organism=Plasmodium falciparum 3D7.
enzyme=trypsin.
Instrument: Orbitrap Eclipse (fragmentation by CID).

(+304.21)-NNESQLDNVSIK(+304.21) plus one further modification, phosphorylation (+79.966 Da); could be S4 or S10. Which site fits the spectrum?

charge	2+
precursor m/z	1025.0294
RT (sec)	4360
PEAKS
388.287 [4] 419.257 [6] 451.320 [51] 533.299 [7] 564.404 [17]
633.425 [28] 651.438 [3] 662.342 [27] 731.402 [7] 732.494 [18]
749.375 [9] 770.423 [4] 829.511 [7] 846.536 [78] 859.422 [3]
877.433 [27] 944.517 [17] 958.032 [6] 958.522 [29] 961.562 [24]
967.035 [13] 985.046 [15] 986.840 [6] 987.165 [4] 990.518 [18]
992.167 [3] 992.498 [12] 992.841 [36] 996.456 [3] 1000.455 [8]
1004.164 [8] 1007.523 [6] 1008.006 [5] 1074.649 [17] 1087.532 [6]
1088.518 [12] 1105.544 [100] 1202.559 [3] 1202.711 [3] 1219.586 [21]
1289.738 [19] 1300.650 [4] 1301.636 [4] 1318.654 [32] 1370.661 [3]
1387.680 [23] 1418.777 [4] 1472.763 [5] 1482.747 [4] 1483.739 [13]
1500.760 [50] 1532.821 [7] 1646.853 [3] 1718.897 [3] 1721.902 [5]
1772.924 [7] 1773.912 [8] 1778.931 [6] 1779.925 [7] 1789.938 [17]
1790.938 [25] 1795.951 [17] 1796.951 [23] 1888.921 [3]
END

Supporting ion data: b5 at 877.433, b7 at 1105.544 and b9 at 1318.654. Fit: S10, not S4. Position of the modification: S10. Written out: (+304.21)-NNESQLDNVS(+79.97)IK(+304.21).

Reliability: confident, 99%
Fragment ions: 451.320 = y1; 564.404 = y2; 731.402 = y3; 944.517 = y5; 419.257 = b1; 533.299 = b2; 662.342 = b3; 749.375 = b4; 877.433 = b5; 990.518 = b6; 1105.544 = b7; 1219.586 = b8; 1318.654 = b9; 633.425 = y3-H3PO4; 732.494 = y4-H3PO4; 846.536 = y5-H3PO4; 961.562 = y6-H3PO4; 1074.649 = y7-H3PO4; 1202.711 = y8-H3PO4; 1289.738 = y9-H3PO4; 1418.777 = y10-H3PO4; 1532.821 = y11-H3PO4; 859.422 = b5-H2O; 1087.532 = b7-H2O; 1088.518 = b7-NH3; 1202.559 = b8-NH3; 1300.650 = b9-H2O; 1301.636 = b9-NH3; 1387.680 = b10-H3PO4; 1500.760 = b11-H3PO4